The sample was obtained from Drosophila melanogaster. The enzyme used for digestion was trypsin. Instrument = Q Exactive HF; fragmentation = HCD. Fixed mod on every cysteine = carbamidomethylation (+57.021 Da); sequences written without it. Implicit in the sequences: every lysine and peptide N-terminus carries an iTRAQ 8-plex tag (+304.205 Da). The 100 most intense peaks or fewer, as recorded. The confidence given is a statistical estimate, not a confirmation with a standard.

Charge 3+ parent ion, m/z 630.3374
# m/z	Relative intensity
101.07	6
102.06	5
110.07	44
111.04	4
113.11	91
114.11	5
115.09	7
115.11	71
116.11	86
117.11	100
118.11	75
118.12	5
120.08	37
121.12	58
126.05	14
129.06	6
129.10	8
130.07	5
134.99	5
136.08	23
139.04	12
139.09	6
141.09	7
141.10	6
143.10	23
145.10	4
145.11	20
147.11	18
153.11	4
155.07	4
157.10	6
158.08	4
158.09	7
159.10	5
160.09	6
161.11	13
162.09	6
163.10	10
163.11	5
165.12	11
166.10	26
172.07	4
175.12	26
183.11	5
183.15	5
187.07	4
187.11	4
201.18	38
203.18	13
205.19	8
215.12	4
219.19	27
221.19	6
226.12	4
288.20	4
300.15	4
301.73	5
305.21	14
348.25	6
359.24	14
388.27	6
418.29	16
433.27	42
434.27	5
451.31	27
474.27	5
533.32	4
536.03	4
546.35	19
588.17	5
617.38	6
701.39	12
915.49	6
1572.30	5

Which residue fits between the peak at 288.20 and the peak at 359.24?
Gap 71.04: alanine (A), residue mass 71.04.

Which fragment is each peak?
immonium Q (101.07), reporter ion (113.11), reporter ion (114.11), reporter ion (115.11), reporter ion (116.11), reporter ion (117.11), reporter ion (118.11), reporter ion (118.12), reporter ion (121.12), y1-NH3 (158.09), y1 (175.12), y2 (288.20), internal LDA (300.15), y3 (359.24), b1 (433.27), b1 13C (434.27), y4 (474.27), b2 (546.35), b3 (617.38), y6 (701.39), y8 (915.49)

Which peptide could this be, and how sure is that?
- QIAGNDADVNLDALR | 99%

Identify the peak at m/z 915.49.
The ion y8 accounts for m/z 915.49: the last 8 residues (DVNLDALR), charge 1+.